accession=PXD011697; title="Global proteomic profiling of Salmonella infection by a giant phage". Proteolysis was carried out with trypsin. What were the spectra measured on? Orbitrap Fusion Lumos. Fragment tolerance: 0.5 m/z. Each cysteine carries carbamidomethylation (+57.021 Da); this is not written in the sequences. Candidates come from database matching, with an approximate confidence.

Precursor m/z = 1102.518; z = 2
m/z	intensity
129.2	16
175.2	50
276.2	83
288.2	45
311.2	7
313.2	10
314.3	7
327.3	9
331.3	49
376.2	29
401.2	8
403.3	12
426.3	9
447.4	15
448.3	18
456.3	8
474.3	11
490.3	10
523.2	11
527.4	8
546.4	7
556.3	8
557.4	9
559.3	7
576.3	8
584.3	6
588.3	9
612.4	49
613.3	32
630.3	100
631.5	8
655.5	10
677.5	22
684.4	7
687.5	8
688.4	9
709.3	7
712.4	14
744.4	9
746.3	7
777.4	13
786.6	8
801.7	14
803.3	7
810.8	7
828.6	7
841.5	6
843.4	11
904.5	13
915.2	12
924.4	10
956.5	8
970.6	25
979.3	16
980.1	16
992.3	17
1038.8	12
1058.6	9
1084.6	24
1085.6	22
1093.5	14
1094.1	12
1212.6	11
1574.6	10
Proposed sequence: MDEFKPEDELKPDPSDRR [high]
Modified residues: none
Molecular formula: C93H146N26O34S
Calculated monoisotopic mass: 2203.0215 Da
Explained intensity: 38%
Bonds covered: 8 of 17
Observed mass: 2203.021 Da
Peak identities: y1 +R 175.2, y2 +R 331.3, y5 +PSD 630.3, y8 +KPD 970.6, y10 +EL 1212.6, y13²⁺ +PED 777.4, y14²⁺ +K 841.5, y15²⁺ +F 915.2, b3 +MDE 376.2, b4 +F 523.2, b8 992.3, b13 1574.6, y5-H2O 612.4, y11-H2O²⁺ 655.5, y5 isotope 631.5